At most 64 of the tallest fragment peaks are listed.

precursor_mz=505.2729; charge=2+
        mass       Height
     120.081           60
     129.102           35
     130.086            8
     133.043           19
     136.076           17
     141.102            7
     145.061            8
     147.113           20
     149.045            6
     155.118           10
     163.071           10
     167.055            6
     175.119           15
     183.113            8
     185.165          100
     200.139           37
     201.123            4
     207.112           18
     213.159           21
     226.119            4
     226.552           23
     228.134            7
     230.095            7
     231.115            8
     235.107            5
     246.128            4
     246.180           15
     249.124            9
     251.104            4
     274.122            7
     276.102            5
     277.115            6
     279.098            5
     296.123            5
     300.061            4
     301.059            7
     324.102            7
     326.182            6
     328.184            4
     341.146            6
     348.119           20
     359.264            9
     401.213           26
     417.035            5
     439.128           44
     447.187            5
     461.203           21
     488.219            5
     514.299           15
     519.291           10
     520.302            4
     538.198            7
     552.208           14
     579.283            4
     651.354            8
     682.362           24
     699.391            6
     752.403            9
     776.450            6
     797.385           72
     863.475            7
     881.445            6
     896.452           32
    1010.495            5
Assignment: IVDYC[Carbamidomethyl]IVK
Conf.: 0.99
PTMs: carbamidomethylation on C5
Elemental formula: C46H76N10O13S
Calculated mass: 1008.5314 Da
Error: -0.2 ppm
Bonds covered: 7 of 7
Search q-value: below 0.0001
Protein: Amidohydrolase, imidazolonepropionase (Ferpe_0662, H9UB97)
Position in protein: 135-142
Organism: Fervidobacterium pennivorans
Measured neutral mass: 1008.531 Da
Termini: one end was not made by the enzyme
Stretches of unproven order: none
Annotation: [(129.102, "y1-H2O"), (130.086, "y1-NH3"), (133.043, "imm. C(cam)"), (136.076, "imm. Y"), (147.113, "y1"), (185.165, "a2"), (213.159, "b2"), (246.180, "y2"), (328.184, "b3"), (359.264, "y3"), (439.128, "int(DYC[Carbamidomethyl])"), (519.291, "y4"), (538.198, "int(VDYC[Carbamidomethyl])"), (552.208, "int(DYC[Carbamidomethyl]I)"), (682.362, "y5"), (797.385, "y6"), (896.452, "y7")]

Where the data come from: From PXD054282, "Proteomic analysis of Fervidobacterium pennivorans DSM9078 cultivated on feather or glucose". Species sampled: Fervidobacterium pennivorans DSM 9078. Sample conditions: strain: DSM 9078; genome: CP003260. Proteolysis: trypsin. The instrument used was Orbitrap Exploris 480.